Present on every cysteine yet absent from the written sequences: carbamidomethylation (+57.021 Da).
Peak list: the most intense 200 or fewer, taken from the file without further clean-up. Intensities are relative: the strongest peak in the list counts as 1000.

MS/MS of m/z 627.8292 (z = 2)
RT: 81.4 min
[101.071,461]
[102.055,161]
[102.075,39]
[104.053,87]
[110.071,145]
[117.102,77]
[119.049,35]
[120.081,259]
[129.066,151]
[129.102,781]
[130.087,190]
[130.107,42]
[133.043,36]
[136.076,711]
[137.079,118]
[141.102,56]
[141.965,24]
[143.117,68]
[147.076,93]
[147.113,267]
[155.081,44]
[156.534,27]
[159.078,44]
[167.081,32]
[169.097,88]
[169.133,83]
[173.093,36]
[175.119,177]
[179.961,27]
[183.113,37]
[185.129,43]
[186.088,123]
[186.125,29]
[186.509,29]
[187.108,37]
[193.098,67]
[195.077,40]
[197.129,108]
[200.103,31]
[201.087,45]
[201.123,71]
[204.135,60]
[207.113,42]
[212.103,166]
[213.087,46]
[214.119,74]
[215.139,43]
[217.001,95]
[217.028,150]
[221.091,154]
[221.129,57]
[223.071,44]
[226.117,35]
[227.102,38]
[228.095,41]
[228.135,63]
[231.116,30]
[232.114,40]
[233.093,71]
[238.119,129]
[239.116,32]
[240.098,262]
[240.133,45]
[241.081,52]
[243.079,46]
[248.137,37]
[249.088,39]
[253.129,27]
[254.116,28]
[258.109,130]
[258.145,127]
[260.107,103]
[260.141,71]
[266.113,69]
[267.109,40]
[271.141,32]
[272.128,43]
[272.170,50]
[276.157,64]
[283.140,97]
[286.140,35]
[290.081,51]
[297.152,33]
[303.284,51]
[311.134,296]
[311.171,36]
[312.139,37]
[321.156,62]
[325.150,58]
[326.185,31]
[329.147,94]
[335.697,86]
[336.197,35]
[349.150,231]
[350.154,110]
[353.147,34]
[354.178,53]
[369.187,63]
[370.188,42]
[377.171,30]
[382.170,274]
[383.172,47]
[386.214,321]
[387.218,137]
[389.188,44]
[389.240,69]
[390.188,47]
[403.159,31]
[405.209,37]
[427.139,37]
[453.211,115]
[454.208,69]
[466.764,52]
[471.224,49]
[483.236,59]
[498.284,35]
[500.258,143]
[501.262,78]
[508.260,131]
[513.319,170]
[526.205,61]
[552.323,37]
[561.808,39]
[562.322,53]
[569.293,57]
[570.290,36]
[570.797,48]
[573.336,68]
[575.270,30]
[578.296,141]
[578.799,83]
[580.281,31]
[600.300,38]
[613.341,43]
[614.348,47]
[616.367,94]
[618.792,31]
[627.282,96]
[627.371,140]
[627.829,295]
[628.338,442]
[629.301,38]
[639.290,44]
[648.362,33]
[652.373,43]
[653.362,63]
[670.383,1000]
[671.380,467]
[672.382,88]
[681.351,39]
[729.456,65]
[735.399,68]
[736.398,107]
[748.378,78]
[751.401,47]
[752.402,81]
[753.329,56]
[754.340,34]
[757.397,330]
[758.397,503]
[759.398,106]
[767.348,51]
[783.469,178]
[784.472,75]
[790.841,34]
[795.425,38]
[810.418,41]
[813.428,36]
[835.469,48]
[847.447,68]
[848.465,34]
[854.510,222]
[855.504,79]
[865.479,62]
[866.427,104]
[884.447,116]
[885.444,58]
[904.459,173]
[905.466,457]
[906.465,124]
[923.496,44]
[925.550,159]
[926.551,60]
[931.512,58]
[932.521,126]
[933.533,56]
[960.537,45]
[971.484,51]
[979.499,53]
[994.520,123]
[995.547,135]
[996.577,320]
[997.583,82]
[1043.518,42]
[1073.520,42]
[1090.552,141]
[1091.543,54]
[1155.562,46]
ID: VCEHLNLLEK (confidence 90%)
Modifications: only the fixed ones
Monoisotopic mass: 1253.6438 Da
Intensity explained: 17%
Bonds covered: 8 of 9
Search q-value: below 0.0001
Explained peaks:
ion	m/z
imm E	102.06
imm H	110.07
y1-H2O	129.10
y1-NH3	130.09
y1-H2O M+1	130.11
imm C(cam)	133.04
y1	147.11
a2	232.11
y2-H2O	258.15
b2	260.11
y2	276.16
b6^2+	377.17
y3	389.24
y8^2+	498.28
b4	526.21
y9-H2O^2+	569.29
y9^2+	578.30
y9^2+ M+1	578.80
y5	616.37
prec^2+	627.83
b5	639.29
y6	729.46
b6	753.33
b7	866.43
b8	979.50
y8	995.55
b9-H2O	1090.55
y9	1155.56
Further peaks fit a co-eluting peptide: EQAAALPPTLSR, 2+, precursor 627.35. Ions: y1 175.12, b2 258.11, b3 329.15, b5 471.22, y5 573.34, y7 783.47, y8 854.51, y9 925.55

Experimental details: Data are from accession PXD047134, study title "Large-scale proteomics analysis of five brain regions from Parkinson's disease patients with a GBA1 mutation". The sample derives from Homo sapiens. Recorded for this sample: material: brain tissue; clinical group: idiopathic Parkinson's disease. The protease here was trypsin. Fragment spectra were generated by HCD and measured on Q Exactive HF.